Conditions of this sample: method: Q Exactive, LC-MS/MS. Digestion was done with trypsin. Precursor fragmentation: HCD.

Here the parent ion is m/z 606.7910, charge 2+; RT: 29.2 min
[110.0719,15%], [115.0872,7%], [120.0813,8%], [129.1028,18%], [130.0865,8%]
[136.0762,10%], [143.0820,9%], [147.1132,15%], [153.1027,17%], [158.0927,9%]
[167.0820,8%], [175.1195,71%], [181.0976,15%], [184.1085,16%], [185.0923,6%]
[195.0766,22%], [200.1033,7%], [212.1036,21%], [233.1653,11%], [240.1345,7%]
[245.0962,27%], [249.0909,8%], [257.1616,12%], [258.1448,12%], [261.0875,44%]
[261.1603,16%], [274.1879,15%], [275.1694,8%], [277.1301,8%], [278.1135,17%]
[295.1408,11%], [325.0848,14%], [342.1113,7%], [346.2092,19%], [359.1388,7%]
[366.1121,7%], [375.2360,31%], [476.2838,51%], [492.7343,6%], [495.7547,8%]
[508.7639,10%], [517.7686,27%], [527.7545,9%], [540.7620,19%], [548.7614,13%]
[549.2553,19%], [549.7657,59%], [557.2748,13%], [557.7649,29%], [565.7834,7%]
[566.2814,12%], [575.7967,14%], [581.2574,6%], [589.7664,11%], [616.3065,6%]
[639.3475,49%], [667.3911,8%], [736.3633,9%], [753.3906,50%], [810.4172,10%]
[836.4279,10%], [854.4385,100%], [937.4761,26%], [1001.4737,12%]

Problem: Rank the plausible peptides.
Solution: NPM[+15.9949]TNYTTVR
Match probability: 99%

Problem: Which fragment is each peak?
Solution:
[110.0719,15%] ?, [115.0872,7%] ?, [120.0813,8%] ?, [129.1028,18%] ?, [130.0865,8%] ?
[136.0762,10%] imm. Y, [143.0820,9%] ?, [147.1132,15%] ?, [153.1027,17%] ?, [158.0927,9%] y1-NH3+
[167.0820,8%] ?, [175.1195,71%] y1+, [181.0976,15%] ?, [184.1085,16%] a2+, [185.0923,6%] ?
[195.0766,22%] b2-NH3+, [200.1033,7%] ?, [212.1036,21%] b2+, [233.1653,11%] ?, [240.1345,7%] ?
[245.0962,27%] internal-PM[+15.9949], [249.0909,8%] internal-M[+15.9949]T, [257.1616,12%] y2-NH3+, [258.1448,12%] ?, [261.0875,44%] ?
[261.1603,16%] ?, [274.1879,15%] y2+, [275.1694,8%] ?, [277.1301,8%] ?, [278.1135,17%] internal-NY
[295.1408,11%] b3-CH4SO+, [325.0848,14%] ?, [342.1113,7%] b3-NH3+, [346.2092,19%] ?, [359.1388,7%] b3+
[366.1121,7%] ?, [375.2360,31%] y3+, [476.2838,51%] y4+, [492.7343,6%] ?, [495.7547,8%] ?
[508.7639,10%] ?, [517.7686,27%] y9-CH4SO++, [527.7545,9%] ?, [540.7620,19%] y9-H2O++, [548.7614,13%] ?
[549.2553,19%] ?, [549.7657,59%] y9++, [557.2748,13%] ?, [557.7649,29%] ?, [565.7834,7%] ?
[566.2814,12%] ?, [575.7967,14%] ?, [581.2574,6%] ?, [589.7664,11%] ?, [616.3065,6%] ?
[639.3475,49%] y5+, [667.3911,8%] ?, [736.3633,9%] y6-NH3+, [753.3906,50%] y6+, [810.4172,10%] ?
[836.4279,10%] y7-H2O+, [854.4385,100%] y7+, [937.4761,26%] y8-CH4SO+, [1001.4737,12%] y8+